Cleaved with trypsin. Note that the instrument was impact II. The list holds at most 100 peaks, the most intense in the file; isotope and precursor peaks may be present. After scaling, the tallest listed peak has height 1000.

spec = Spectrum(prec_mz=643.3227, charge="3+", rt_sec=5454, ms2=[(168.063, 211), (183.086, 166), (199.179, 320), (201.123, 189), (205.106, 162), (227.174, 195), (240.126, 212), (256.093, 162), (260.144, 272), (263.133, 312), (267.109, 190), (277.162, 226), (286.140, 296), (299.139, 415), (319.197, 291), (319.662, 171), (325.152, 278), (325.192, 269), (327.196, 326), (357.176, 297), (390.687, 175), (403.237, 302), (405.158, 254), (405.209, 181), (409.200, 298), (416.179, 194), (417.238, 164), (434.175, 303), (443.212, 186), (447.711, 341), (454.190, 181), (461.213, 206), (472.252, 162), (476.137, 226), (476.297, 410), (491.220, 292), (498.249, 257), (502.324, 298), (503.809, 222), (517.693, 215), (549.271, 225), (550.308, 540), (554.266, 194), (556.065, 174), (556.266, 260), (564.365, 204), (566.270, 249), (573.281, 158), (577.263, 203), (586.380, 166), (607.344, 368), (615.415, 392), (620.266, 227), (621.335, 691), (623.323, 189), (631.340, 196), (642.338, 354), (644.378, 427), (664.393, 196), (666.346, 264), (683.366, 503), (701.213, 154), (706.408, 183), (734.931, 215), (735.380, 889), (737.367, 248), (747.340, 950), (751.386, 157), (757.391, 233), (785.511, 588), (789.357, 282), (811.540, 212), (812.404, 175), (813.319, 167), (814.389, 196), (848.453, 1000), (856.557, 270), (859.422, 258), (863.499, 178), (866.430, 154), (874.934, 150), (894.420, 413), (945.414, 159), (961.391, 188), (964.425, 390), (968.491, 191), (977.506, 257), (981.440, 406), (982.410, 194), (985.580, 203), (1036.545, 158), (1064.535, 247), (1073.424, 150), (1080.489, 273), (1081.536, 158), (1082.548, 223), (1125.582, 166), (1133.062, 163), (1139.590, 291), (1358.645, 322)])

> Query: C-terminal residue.
Arginine, symbol R.

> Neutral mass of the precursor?
1926.946 Da; that is (m/z − 1.00728) times 3.

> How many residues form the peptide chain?
Residue count: 16.

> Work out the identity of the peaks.
403.237 is y3 | 550.308 is y4 | 621.335 is y5 | 735.380 is y6 | 848.453 is y7 | 747.340 is b6 | 894.420 is b7 | 447.711 is b7^2 | 981.440 is b8 | 491.220 is b8^2 | 240.126 is b4-18^2 | 566.270 is b5-18 | 964.425 is b8-17

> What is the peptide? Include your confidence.
RQPDSYFSVLNAFLDR
Posterior probability: 99%

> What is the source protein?
Cysteine protease ATG4B (Atg4b, A0A0G2QC33), residues 103 to 118.